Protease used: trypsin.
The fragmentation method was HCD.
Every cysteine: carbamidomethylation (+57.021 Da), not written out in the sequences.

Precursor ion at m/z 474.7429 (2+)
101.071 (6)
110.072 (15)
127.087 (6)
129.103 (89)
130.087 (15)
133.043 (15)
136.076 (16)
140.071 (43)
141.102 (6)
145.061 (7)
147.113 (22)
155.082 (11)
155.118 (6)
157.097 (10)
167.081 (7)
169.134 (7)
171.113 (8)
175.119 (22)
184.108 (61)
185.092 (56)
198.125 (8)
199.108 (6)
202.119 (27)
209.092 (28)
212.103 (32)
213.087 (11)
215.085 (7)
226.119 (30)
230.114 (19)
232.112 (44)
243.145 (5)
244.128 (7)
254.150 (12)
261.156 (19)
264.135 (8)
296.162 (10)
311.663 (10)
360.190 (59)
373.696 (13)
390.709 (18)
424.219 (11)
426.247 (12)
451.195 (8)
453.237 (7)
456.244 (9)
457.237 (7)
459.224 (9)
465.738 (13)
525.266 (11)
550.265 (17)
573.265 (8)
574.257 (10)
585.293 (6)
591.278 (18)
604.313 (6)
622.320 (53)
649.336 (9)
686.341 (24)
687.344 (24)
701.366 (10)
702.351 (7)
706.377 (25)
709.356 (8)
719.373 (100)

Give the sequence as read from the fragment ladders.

Given a precursor m/z of 474.7429 and a charge of 2+, the neutral mass equals 947.471 Da.

The y series is read from the C-terminus and starts from water plus a proton (19.018):
y1 147.113: +128.095 = K
y2 261.156: +114.043 = N
y(n) 622.320: +361.164 = a gap that this step does not resolve
y(n) 719.373: +97.053 = P
Last y ion to MH+: 229.11 = possibly Q + T (order not shown)

b ladder, read from the N-terminal end, beginning with a proton (1.007):
b2 230.114: +229.107 = possibly Q + T (order not shown)
b4 424.219: +194.105 = perhaps P + P
b5 525.266: +101.047 = T
From: last b ion; to: whole peptide (MH+ - H2O); difference: 405.20 = a gap that this step does not resolve

From b 424.219, y 622.320 and the neutral mass: 97.05 = P
From b 525.266, y 261.156 and the neutral mass: 163.06 = Y

That gives [gap 229.107]PPTYNK; these steps do not settle the rest.

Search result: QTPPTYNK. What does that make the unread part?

QT accounts for the 229.107 gap (calc. 229.106).
Peptide mass: 947.471 Da (calculated).

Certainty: 99%
Fragment ions:
ion	m/z
y6	719.373
y1-H2O	129.103
y6++	360.190
y5	622.320
b2-H2O	212.103
a2	202.119
y1	147.113
b2	230.114
y2	261.156
imm Y	136.076
y1-NH3	130.087
prec-H2O++	465.738
b4	424.219
b2-NH3	213.087
b5	525.266
y5++	311.663
int TPP	296.162
y6-H2O	701.366
int PPTY	459.224
int PPTYN	573.265
y6-NH3	702.351
y2-NH3	244.128
a1	101.071
y5-H2O	604.313
y2-H2O	243.145